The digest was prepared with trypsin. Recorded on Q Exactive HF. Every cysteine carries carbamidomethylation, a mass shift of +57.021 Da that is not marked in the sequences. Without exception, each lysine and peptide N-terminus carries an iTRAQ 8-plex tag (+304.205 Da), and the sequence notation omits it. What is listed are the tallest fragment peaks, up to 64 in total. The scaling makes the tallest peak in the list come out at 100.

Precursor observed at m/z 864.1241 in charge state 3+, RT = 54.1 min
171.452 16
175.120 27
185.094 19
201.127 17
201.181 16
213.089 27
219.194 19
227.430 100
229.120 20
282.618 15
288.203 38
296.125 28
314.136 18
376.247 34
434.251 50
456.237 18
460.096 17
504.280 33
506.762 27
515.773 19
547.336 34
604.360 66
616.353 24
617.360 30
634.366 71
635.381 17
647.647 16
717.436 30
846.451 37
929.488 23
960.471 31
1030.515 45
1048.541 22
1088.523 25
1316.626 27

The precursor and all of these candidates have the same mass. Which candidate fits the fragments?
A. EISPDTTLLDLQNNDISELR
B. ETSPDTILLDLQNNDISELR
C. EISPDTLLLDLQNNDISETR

A - EISPDTTLLDLQNNDISELR.

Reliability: 99%
Ions assigned:
y1 175.120
y2 288.203
b1 434.251
y4 504.280
b2 547.336
b3-18 616.353
y5 617.360
b3 634.366
b5 846.451
b6-18 929.488
y8 960.471
b7 1048.541
y9 1088.523
y11 1316.626